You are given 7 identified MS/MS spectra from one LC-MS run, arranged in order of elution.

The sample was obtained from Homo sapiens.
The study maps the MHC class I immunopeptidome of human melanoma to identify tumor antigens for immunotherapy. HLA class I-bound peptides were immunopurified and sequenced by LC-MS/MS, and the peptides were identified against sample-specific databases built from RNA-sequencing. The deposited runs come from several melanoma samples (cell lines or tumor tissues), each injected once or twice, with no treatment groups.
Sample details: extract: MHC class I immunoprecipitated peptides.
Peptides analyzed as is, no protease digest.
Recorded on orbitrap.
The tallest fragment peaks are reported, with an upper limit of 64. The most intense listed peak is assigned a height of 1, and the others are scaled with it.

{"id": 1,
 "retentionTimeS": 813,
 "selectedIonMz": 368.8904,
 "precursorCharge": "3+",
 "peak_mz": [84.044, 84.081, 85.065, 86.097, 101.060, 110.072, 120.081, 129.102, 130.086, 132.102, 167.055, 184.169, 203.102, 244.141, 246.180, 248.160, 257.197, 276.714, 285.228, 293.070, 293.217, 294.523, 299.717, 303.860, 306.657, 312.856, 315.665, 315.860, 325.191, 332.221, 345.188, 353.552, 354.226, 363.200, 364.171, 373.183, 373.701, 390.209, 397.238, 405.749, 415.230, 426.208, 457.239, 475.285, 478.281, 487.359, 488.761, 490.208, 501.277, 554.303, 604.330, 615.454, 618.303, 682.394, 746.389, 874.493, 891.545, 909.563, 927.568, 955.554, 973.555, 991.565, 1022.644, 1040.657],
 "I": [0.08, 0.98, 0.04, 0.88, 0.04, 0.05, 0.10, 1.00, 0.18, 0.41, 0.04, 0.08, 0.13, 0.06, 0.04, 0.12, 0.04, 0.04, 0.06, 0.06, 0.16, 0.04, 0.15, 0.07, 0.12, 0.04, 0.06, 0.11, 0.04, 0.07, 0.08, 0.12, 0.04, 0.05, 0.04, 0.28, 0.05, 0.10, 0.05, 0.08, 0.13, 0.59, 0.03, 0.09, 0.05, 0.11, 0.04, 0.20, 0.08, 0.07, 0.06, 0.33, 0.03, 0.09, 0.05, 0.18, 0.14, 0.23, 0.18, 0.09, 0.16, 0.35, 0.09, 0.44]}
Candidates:
#1 RAM(ox)DKKKVL | 0.99
Formula: C47H89N15O13S
Calculated monoisotopic mass: 1103.6485 Da
Peak annotations: 132.102 y(1); 487.359 y(4); 615.454 y(5); 490.208 b(4); 618.303 b(5); 746.389 b(6); 373.701 b(6)²⁺; 874.493 b(7); 973.555 b(8); 299.717 y(5)-NH3²⁺; 426.208 b(4)-CH4SO; 554.303 b(5)-CH4SO; 682.394 b(6)-CH4SO; 909.563 b(8)-CH4SO; 955.554 b(8)-H2O; 478.281 b(8)-H2O²⁺; 84.081 imm(K-NH3); 86.097 imm(L/I)
Another precursor seems to contribute: RSEKENLTK/3 at m/z 368.87, with 244.141 b(2); 248.160 y(2); 373.183 b(3); 475.285 y(4); 501.277 b(4); 604.330 y(5)

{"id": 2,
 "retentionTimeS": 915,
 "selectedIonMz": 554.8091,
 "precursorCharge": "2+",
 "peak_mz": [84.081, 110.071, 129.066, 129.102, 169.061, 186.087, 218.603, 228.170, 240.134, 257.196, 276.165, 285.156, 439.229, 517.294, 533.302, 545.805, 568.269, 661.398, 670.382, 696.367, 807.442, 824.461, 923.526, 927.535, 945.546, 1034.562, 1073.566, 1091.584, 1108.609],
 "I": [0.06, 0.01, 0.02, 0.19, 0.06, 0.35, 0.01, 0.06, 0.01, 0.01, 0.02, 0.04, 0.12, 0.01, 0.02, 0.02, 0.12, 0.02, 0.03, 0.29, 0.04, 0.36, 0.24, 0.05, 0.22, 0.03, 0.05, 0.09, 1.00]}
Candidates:
#1 GQVKKETRY | 0.99
Formula: C48H81N15O15
Calculated monoisotopic mass: 1107.6037 Da
Peak annotations: 439.229 y(3); 568.269 y(4); 696.367 y(5); 824.461 y(6); 923.526 y(7); 186.087 b(2); 285.156 b(3); 670.382 b(6); 927.535 b(8); 807.442 y(6)-NH3; 1034.562 y(8)-NH3; 517.294 y(8)-H2O²⁺; 169.061 b(2)-NH3; 545.805 p-H2O²⁺; 1108.609 p; 228.170 internal-VK; 257.196 internal-KK; 84.081 imm(K-NH3)

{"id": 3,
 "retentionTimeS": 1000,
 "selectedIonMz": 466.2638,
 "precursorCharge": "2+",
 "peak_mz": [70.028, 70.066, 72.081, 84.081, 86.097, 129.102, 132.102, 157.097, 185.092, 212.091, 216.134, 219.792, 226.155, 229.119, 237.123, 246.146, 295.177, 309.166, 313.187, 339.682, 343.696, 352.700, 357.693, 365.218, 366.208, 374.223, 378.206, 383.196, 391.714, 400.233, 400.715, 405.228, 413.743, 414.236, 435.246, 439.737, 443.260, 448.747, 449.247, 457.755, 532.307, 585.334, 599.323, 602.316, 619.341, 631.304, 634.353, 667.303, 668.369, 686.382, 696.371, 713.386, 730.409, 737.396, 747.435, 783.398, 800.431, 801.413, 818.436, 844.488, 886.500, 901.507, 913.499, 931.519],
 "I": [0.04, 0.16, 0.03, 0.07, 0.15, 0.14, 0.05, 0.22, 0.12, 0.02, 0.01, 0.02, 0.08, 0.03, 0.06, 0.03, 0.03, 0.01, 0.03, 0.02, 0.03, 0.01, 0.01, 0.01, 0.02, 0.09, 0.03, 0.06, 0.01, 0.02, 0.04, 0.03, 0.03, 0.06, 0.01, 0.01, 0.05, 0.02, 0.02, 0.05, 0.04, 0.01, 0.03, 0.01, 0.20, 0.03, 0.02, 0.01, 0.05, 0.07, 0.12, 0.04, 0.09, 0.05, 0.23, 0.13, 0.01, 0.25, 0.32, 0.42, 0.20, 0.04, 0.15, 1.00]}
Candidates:
#1 SPKSKGTNL | 0.99
Formula: C39H70N12O14
Calculated monoisotopic mass: 930.5134 Da
Peak annotations: 132.102 y(1); 246.146 y(2); 532.307 y(5); 619.341 y(6); 747.435 y(7); 374.223 y(7)²⁺; 844.488 y(8); 185.092 b(2); 313.187 b(3); 585.334 b(6); 686.382 b(7); 343.696 b(7)²⁺; 800.431 b(8); 400.715 b(8)²⁺; 229.119 y(2)-NH3; 602.316 y(6)-NH3; 730.409 y(7)-NH3; 365.218 y(7)-H2O²⁺; 413.743 y(8)-H2O²⁺; 414.236 y(8)-NH3²⁺; 295.177 b(3)-H2O; 383.196 b(4)-NH3; 668.369 b(7)-H2O; 783.398 b(8)-NH3; 391.714 b(8)-H2O²⁺; 157.097 a(2); 457.755 p-NH3²⁺; 931.519 p; 216.134 internal-KS; 226.155 internal-PK; 70.066 imm(P); 84.081 imm(K-NH3); 86.097 imm(L/I)

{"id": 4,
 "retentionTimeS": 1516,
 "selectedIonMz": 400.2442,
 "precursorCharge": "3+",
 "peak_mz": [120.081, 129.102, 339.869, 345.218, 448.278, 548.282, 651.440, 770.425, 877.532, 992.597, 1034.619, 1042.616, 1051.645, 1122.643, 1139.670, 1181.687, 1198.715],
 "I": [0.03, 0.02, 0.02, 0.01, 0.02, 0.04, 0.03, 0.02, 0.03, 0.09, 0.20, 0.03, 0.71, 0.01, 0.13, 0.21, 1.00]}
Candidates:
#1 RIKPRPERF | 0.90
Formula: C54H91N19O12
Calculated monoisotopic mass: 1197.7095 Da
Peak annotations: 548.282 y(4); 1042.616 y(8); 651.440 b(5); 877.532 b(7); 1198.715 p; 120.081 imm(F)

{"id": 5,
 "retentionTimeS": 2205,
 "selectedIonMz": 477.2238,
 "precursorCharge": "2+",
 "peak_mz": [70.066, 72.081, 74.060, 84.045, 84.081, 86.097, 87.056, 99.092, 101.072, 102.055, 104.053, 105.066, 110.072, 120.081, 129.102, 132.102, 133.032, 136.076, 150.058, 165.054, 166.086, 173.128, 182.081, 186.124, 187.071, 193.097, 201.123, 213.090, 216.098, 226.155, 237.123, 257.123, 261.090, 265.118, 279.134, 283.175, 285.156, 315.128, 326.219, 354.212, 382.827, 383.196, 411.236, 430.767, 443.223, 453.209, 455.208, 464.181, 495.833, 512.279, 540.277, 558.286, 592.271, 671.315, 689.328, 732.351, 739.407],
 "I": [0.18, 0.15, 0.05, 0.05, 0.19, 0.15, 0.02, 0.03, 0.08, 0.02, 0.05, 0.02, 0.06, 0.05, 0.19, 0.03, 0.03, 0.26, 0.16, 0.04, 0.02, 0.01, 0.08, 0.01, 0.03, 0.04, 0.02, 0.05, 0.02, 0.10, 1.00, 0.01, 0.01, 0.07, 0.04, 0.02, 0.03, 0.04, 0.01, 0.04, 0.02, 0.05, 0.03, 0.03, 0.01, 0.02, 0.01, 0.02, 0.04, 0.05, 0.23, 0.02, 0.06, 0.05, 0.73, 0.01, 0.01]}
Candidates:
#1 TYPKGAGEM | 0.99
Formula: C41H64N10O14S
Calculated monoisotopic mass: 952.4324 Da
Peak annotations: 150.058 y(1); 464.181 y(5); 592.271 y(6); 689.328 y(7); 265.118 b(2); 261.090 y(2)-H2O; 671.315 y(7)-H2O; 74.060 a(1); 237.123 a(2); 186.124 internal-KG; 187.071 internal-GE; 226.155 internal-PK; 283.175 internal-PKG; 315.128 internal-GAGE; 354.212 internal-PKGA; 411.236 internal-PKGAG; 540.277 internal-PKGAGE; 70.066 imm(P); 84.045 imm(E-H2O); 84.081 imm(K-NH3); 102.055 imm(E); 104.053 imm(M); 136.076 imm(Y)

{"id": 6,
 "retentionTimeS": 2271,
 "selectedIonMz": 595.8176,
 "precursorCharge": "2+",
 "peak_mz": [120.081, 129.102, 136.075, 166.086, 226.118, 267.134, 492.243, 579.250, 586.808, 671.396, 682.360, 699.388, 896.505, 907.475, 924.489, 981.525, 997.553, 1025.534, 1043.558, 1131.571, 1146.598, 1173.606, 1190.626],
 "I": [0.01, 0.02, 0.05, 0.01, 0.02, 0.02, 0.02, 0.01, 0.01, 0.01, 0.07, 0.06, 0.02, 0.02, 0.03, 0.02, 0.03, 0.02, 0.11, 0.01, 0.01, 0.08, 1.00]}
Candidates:
#1 RLRSGEPQTF | 0.90
Formula: C51H83N17O16
Calculated monoisotopic mass: 1189.6204 Da
Peak annotations: 166.086 y(1); 267.134 y(2); 492.243 y(4); 699.388 b(6); 924.489 b(8); 682.360 b(6)-NH3; 907.475 b(8)-NH3; 671.396 a(6); 896.505 a(8); 586.808 p-H2O²⁺; 1190.626 p; 120.081 imm(F)

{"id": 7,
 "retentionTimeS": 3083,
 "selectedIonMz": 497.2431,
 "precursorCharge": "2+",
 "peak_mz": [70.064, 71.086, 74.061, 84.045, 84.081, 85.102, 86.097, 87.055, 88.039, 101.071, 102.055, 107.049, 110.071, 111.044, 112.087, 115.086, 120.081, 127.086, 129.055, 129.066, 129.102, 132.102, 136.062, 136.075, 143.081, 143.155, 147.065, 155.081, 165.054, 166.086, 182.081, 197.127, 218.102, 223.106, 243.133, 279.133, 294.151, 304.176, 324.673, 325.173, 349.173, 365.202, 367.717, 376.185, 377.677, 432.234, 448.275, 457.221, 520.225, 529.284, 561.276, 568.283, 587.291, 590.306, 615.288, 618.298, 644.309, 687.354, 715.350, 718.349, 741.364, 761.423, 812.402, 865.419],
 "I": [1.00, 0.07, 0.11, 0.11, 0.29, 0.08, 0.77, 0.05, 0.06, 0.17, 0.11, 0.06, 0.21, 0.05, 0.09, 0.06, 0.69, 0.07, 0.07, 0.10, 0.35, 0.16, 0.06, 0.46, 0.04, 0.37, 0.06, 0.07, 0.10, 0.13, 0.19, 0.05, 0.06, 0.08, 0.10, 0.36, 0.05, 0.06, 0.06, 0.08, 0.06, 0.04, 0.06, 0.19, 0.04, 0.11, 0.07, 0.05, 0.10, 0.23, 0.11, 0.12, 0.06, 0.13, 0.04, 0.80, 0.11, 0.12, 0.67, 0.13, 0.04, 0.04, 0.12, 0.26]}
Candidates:
#1 GAFREGPPY | 0.99
Formula: C46H64N12O13
Calculated monoisotopic mass: 992.4716 Da
Peak annotations: 182.081 y(1); 279.133 y(2); 376.185 y(3); 718.349 y(6); 865.419 y(7); 129.066 b(2); 432.234 b(4); 561.276 b(5); 618.298 b(6); 715.350 b(7); 812.402 b(8); 349.173 b(7)-H2O²⁺; 101.071 a(2); 590.306 a(6); 687.354 a(7); 127.086 internal-GP-CO; 155.081 internal-GP; 304.176 internal-FR; 70.064 imm(P); 84.045 imm(E-H2O); 102.055 imm(E); 112.087 imm(R-NH3); 120.081 imm(F); 136.075 imm(Y)